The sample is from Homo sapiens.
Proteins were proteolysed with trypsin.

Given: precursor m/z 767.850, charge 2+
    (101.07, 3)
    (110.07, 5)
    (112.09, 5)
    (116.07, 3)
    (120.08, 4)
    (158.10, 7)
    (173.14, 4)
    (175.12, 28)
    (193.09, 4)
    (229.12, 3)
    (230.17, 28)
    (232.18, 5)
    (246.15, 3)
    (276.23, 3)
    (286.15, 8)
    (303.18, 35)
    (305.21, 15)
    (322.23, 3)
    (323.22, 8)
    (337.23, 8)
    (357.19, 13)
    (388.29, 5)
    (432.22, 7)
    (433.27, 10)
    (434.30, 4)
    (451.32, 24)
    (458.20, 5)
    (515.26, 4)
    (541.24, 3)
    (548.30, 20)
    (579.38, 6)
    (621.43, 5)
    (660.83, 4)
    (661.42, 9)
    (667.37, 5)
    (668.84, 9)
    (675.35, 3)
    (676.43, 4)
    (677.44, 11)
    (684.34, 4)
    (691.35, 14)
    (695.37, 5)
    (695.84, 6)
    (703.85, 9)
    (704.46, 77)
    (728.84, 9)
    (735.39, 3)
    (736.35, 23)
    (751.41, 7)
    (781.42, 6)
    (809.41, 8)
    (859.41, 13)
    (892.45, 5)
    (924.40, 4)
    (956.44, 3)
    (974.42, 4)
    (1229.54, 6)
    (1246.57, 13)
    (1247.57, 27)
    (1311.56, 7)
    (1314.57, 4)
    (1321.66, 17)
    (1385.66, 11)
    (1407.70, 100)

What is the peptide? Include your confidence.
  [TMTpro]-QDFNM[Oxidation]M[Oxidation]EQR (99%)

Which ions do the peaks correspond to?
175.12 -> y1+; 303.18 -> y2+; 432.22 -> y3+; 433.27 -> b1+; 548.30 -> b2+; 695.37 -> b3+; 809.41 -> b4+; 956.44 -> b5+; 286.15 -> y2-NH3+; 515.26 -> y4-CH4SO+; 892.45 -> b5-CH4SO+; 667.37 -> a3+; 781.42 -> a4+; 101.07 -> immonium Q; 112.09 -> immonium R-NH3; 120.08 -> immonium F; 305.21 -> whole tag

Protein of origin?
Gamma-adducin (ADD3, Q9UEY8), residues 47 to 55.

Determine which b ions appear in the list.
b1, b2, b3, b4 and b5.

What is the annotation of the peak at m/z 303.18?
m/z 303.18 = y2+; the last 2 residues (QR), charge 1+.

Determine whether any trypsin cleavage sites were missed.
It has none.